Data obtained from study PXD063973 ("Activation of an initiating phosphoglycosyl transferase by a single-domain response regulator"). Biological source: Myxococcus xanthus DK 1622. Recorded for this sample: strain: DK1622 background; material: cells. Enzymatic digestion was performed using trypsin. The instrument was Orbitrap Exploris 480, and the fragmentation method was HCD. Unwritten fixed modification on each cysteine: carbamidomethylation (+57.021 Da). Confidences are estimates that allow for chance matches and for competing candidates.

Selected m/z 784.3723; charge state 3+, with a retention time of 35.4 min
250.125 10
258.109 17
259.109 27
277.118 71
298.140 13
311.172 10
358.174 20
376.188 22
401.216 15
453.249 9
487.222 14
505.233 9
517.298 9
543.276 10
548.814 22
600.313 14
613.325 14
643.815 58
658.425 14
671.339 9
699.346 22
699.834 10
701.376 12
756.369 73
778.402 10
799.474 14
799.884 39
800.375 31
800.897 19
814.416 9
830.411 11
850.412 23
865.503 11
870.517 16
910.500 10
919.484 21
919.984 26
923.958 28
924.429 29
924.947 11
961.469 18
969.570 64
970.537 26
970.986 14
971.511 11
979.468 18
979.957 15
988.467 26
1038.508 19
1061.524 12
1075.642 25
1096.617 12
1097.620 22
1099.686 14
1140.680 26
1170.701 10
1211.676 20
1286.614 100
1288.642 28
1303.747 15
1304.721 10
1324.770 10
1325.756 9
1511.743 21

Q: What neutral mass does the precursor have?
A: (m/z − 1.00728) × 3 = 2350.095 Da.

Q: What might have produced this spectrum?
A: EFVEFTSPQPEVMEHLFER [99%]

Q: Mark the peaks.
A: 701.376 (y(5)) | 830.411 (y(6)) | 961.469 (y(7)) | 1286.614 (y(10)) | 643.815 (y(10)²⁺) | 1511.743 (y(12)) | 756.369 (y(12)²⁺) | 799.884 (y(13)²⁺) | 850.412 (y(14)²⁺) | 923.958 (y(15)²⁺) | 988.467 (y(16)²⁺) | 277.118 (b(2)) | 376.188 (b(3)) | 505.233 (b(4)) | 979.468 (y(16)-H2O²⁺) | 979.957 (y(16)-NH3²⁺) | 259.109 (b(2)-H2O) | 358.174 (b(3)-H2O) | 487.222 (b(4)-H2O)

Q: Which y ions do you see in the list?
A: y5, y6, y7, y10, y12, y13, y14, y15 and y16.

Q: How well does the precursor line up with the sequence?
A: Calc. m/z 784.3719, error +0.5 ppm.